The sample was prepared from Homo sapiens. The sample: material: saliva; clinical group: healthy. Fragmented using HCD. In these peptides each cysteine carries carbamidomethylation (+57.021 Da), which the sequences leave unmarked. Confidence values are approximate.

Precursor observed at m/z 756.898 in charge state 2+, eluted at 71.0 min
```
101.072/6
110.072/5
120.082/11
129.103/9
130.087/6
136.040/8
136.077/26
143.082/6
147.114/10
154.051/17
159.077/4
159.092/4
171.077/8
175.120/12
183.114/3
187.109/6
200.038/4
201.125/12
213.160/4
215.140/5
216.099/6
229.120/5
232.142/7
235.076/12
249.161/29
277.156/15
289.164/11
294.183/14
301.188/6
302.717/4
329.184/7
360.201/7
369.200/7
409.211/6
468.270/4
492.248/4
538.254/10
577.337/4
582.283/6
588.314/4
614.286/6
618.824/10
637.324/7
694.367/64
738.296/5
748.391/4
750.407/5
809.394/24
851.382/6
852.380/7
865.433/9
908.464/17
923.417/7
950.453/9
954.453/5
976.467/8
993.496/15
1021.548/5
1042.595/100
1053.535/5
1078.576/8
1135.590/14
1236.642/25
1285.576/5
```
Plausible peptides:
- YLTGGLVDPEVHGR	0.99
Monoisotopic mass: 1511.7732 Da
Explained intensity: 42%
Bonds covered: 11 of 13
Protein's organism: Homo sapiens
What each peak is: 175.120 -> y1; 232.142 -> y2; 369.200 -> y3; 468.270 -> y4; 694.367 -> y6; 809.394 -> y7; 908.464 -> y8; 1021.548 -> y9; 1078.576 -> y10; 1135.590 -> y11; 1236.642 -> y12; 618.824 -> y12++; 277.156 -> b2; 492.248 -> b5; 249.161 -> a2; 748.391 -> parent-NH3++; 216.099 -> internal-TGG; 329.184 -> internal-LTGG; 110.072 -> imm. H; 136.077 -> imm. Y